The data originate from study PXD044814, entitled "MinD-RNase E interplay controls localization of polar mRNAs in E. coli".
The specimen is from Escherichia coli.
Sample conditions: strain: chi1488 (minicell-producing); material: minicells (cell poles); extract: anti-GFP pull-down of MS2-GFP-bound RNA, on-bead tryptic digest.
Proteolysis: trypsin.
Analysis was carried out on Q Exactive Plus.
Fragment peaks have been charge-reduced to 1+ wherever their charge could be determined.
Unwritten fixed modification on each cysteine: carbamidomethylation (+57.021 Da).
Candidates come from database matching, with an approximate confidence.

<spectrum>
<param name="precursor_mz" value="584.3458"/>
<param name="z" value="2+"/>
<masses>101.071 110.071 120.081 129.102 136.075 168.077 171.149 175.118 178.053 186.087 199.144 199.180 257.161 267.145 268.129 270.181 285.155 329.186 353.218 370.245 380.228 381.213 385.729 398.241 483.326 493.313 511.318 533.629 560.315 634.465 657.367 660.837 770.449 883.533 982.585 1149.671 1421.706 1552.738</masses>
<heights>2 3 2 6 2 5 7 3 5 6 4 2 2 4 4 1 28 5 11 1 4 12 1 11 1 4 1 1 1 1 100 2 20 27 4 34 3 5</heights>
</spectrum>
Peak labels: 101.071: a1, 168.077: b2-H2O, 175.118: y1, 186.087: b2, 257.161: a3, 267.145: b3-H2O, 268.129: b3-NH3, 270.181: int(GVI), 285.155: b3, 329.186: y6++, 370.245: a4, 380.228: b4-H2O, 381.213: b4-NH3, 385.729: y7++, 398.241: b4, 483.326: a5, 493.313: b5-H2O, 511.318: b5, 560.315: y5, 657.367: y6, 770.449: y7, 883.533: y8
What it could be:
- QGVIIPTANVR, secure
PTMs: none | Elemental formula: C51H90N16O15 | Calculated monoisotopic mass: 1166.6772 Da | Precursor mass error: -0.1 ppm | Cleavages seen: 6 of 10 | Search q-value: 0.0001 | Taxon: Escherichia coli | Precursor neutral mass: 1166.677 Da